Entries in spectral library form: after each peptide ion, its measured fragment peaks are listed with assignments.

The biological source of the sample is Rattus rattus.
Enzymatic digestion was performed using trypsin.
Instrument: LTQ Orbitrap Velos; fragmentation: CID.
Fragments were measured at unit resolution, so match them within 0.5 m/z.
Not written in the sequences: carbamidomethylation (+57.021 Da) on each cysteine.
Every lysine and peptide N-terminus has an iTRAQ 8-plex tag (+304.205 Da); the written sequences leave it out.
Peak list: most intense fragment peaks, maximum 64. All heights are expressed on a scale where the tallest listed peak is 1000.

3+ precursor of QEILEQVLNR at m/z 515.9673
175.09 | 71
240.18 | 48
243.26 | 55
258.19 | 35
272.21 | 60 (y2-17)
281.79 | 30
289.25 | 359 (y2)
305.30 | 25
315.30 | 25 (y5^2)
324.40 | 47
338.29 | 155 (b3^2)
371.33 | 53
379.76 | 25 (y6^2)
384.39 | 44
385.32 | 43
394.81 | 192 (b4^2)
401.29 | 23
402.33 | 708 (y3)
403.31 | 55 (y3 13C)
418.41 | 54
427.87 | 31
433.34 | 104 (b1)
436.32 | 78 (y7^2)
459.38 | 195 (b5^2)
467.68 | 32
470.27 | 25
471.42 | 44
483.47 | 46
484.37 | 59
485.40 | 23
487.38 | 29
488.38 | 23
523.36 | 204 (b6^2)
542.66 | 33
558.92 | 101
562.33 | 288 (b2)
563.54 | 27
564.52 | 44
565.40 | 41
566.43 | 29
572.91 | 1000 (b7^2)
611.34 | 52
612.44 | 53 (y5-17)
613.35 | 34
615.06 | 42
616.01 | 39
629.44 | 654 (y5 or b8^2)
630.52 | 46
674.53 | 26
675.45 | 492 (b3)
676.43 | 38 (b3 13C)
686.58 | 38 (b9^2)
740.52 | 45 (y6-18)
741.50 | 69 (y6-17)
758.50 | 201 (y6)
759.57 | 35 (y6 13C)
788.59 | 208 (b4)
853.58 | 35 (y7-18)
854.62 | 33
871.59 | 115 (y7)
872.63 | 23 (y7 13C)
917.61 | 78 (b5)
1045.67 | 137 (b6)
1144.71 | 27 (b7)
Chance of being right: 0.99

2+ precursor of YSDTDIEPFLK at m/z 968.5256
440.38 | 85 (a1)
451.40 | 312 (y1)
468.34 | 284 (b1)
564.44 | 120 (y2)
670.44 | 526 (b3)
671.42 | 129 (b3 13C)
715.14 | 81
771.55 | 86 (b4)
807.64 | 147
808.63 | 963 (y4)
809.62 | 321 (y4 13C)
812.62 | 114
836.32 | 211
886.54 | 937 (b5)
887.57 | 215 (b5 13C)
894.15 | 97
919.68 | 152 (y5-18)
937.72 | 236 (y5)
938.66 | 96 (y5 13C)
999.57 | 359 (b6)
1000.58 | 131 (b6 13C)
1050.74 | 499 (y6)
1051.74 | 212 (y6 13C)
1099.66 | 112
1100.65 | 102
1110.64 | 81 (b7-18)
1127.81 | 92
1128.57 | 1000 (b7)
1129.56 | 433 (b7 13C)
1165.70 | 114 (y7)
1230.67 | 224
1231.62 | 118
1266.73 | 376 (y8)
1267.74 | 260 (y8 13C)
1298.88 | 602
1299.77 | 516
1300.80 | 157
1328.88 | 101
1340.93 | 155
1341.92 | 302
1342.90 | 173
1368.79 | 102
1369.86 | 105
1370.85 | 118
1372.67 | 163 (b9)
1373.60 | 98 (b9 13C)
1378.41 | 118
1379.46 | 116
1380.45 | 94
1381.62 | 147
1467.75 | 78 (b10-18)
1468.76 | 294 (y10)
1469.77 | 175 (y10 13C)
1485.71 | 293 (b10)
1486.68 | 187 (b10 13C)
1613.76 | 78
1631.77 | 788
1632.77 | 622
1715.77 | 137
1716.79 | 115
1717.81 | 270
1718.78 | 184
1790.87 | 88
1791.88 | 93
Chance of being right: 0.99

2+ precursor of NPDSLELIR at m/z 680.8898
201.18 | 33
305.32 | 29
391.31 | 39 (a1)
401.38 | 85 (y3)
418.38 | 56
419.34 | 777 (b1)
420.33 | 120 (b1 13C)
451.38 | 78
452.35 | 41
516.36 | 39 (b2)
529.26 | 35
530.35 | 57 (y4)
531.55 | 27 (y4 13C)
547.24 | 81
548.36 | 42
564.31 | 32
581.50 | 27
627.01 | 28
631.39 | 257 (b3)
632.40 | 63 (b3 13C)
633.51 | 29
636.20 | 32
643.51 | 25 (y5)
653.42 | 41
690.66 | 27
691.52 | 46
700.43 | 37 (b4-18)
718.51 | 31 (b4)
730.55 | 583 (y6)
731.53 | 173 (y6 13C)
771.48 | 32
789.49 | 64
795.65 | 55
828.53 | 42 (y7-17)
831.54 | 29 (b5)
845.58 | 55 (y7)
857.11 | 38
888.54 | 26
924.58 | 62 (y8-18)
925.59 | 37
942.59 | 1000 (y8)
943.59 | 451 (y8 13C)
960.55 | 115 (b6)
961.55 | 48 (b6 13C)
1038.58 | 35
1039.58 | 70
1040.62 | 33
1056.61 | 684 (b7-17)
1057.61 | 296 (b7-17 13C)
1073.63 | 63 (b7)
1074.60 | 33 (b7 13C)
1140.59 | 26
1141.59 | 33
1142.60 | 74
1143.61 | 36
1186.68 | 45 (b8)
1187.65 | 29 (b8 13C)
1198.76 | 27
1199.66 | 25
1200.66 | 25
1214.67 | 37
1216.72 | 46
1217.73 | 25
1218.68 | 56
Chance of being right: 0.99

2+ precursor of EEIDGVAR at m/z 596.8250
201.11 | 88
303.23 | 140
402.28 | 1000 (y4)
403.34 | 146 (y4 13C)
404.54 | 104
420.28 | 172
433.33 | 67
434.33 | 311 (b1)
443.38 | 268
451.36 | 67
465.51 | 73
468.26 | 72
471.80 | 139
480.31 | 93
504.48 | 169
506.35 | 68
515.49 | 111
517.34 | 157 (y5)
521.48 | 66
523.81 | 91
524.50 | 115
536.07 | 67
544.38 | 72
545.36 | 153 (b2-18)
546.35 | 66
547.47 | 73
551.57 | 80
556.14 | 86
560.44 | 145
561.33 | 79
562.41 | 73
563.29 | 203 (b2)
564.42 | 240
565.41 | 105
567.42 | 88
621.35 | 119
630.44 | 111 (y6)
631.46 | 68
648.39 | 102 (a3)
676.42 | 80 (b3)
715.93 | 121
741.55 | 98
759.44 | 356 (y7)
760.50 | 126 (y7 13C)
761.60 | 73
773.60 | 128
789.53 | 91
790.48 | 72
791.45 | 622 (b4)
792.38 | 230 (b4 13C)
847.58 | 75
870.50 | 148
871.58 | 68
888.49 | 826
889.50 | 298
890.55 | 118
904.65 | 86
947.60 | 81 (b6)
974.62 | 121
1018.58 | 71 (b7)
1032.58 | 76
1046.58 | 120
1048.58 | 116
1050.66 | 128
Chance of being right: 0.98

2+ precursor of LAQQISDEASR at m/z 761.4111
304.31 | 70
305.30 | 65
333.28 | 139 (y3)
390.42 | 106 (a1)
417.39 | 49
418.40 | 597 (b1)
419.35 | 66 (b1 13C)
444.28 | 114 (y4-18 or y8-18^2)
461.67 | 48
462.31 | 657 (y4)
463.30 | 113 (y4 13C)
489.39 | 241 (b2)
490.39 | 43 (b2 13C)
506.37 | 40
577.30 | 76 (y5)
617.46 | 236 (b3)
618.51 | 59 (b3 13C)
634.53 | 44
664.39 | 291 (y6)
665.46 | 63 (y6 13C)
717.57 | 64 (a4)
726.10 | 43
727.31 | 50
728.43 | 40
777.48 | 174 (y7)
778.53 | 55 (y7 13C)
858.68 | 199 (b5)
859.68 | 79 (b5 13C)
887.60 | 52 (y8-18)
888.55 | 129 (y8-17)
905.55 | 198 (y8)
906.55 | 77 (y8 13C)
945.69 | 50 (b6)
1015.53 | 98 (y9-18)
1016.56 | 200 (y9-17)
1017.52 | 76 (y9-17 13C)
1033.56 | 334 (y9)
1034.65 | 125 (y9 13C)
1060.67 | 468 (b7)
1061.66 | 196 (b7 13C)
1069.60 | 49
1086.58 | 37 (y10-18)
1087.59 | 37 (y10-17)
1104.60 | 1000 (y10)
1105.60 | 474 (y10 13C)
1189.63 | 122 (b8)
1190.73 | 55 (b8 13C)
1199.60 | 44
1200.65 | 41
1217.63 | 928
1218.60 | 497
1260.68 | 59 (b9)
1301.64 | 64
1302.62 | 53
1303.63 | 148
1304.64 | 74
1373.70 | 47
1375.80 | 91
1376.77 | 42
1377.77 | 75
1378.76 | 43
1379.82 | 81
1380.76 | 49
1381.79 | 43
Chance of being right: 0.99